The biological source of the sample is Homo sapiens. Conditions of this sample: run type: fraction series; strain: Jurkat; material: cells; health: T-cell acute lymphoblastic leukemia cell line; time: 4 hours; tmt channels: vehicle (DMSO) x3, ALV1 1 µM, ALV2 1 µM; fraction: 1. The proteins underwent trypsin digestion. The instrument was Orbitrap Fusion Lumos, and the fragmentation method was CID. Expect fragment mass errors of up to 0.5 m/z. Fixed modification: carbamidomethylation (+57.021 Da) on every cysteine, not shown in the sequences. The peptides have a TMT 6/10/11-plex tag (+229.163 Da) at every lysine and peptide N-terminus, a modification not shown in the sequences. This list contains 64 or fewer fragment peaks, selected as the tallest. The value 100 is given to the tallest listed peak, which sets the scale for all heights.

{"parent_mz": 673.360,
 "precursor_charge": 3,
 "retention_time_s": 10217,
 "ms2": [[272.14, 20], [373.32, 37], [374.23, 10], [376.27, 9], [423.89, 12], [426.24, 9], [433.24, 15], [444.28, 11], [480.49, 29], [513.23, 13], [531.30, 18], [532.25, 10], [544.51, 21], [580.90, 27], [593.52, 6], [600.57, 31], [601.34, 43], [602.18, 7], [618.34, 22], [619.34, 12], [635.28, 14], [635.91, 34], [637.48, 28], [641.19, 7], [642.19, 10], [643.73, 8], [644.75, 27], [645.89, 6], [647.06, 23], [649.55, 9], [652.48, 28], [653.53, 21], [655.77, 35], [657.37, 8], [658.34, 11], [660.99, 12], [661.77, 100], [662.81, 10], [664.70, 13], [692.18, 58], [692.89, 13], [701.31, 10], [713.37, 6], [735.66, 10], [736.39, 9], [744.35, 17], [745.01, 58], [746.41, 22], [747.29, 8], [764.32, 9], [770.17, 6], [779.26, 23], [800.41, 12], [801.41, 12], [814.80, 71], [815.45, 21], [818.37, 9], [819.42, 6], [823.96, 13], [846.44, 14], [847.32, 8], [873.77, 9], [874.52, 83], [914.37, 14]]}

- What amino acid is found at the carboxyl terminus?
  Arginine (R).

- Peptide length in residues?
  Number of residues: 16.

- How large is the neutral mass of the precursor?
  Mass (neutral) 2017.058 Da, computed as (m/z − 1.00728) × 3.

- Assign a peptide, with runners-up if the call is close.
  CPEMVLQLSLSSATPR
Posterior probability: 0.99

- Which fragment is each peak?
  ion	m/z
y2+	272.14
y3+	373.32
y3+ 13C	374.23
y4-H2O+	426.24
y4+	444.28
y5+	531.30
b8++	600.57
y6+	618.34
b10-H2O++	692.18
y7-H2O+	713.37
b11++	744.35
y15++ or b13-H2O++	814.80
y8+	818.37
b5+	846.44
b5+ 13C	847.32

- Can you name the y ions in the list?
  y2, y3, y4, y5, y6 and y8.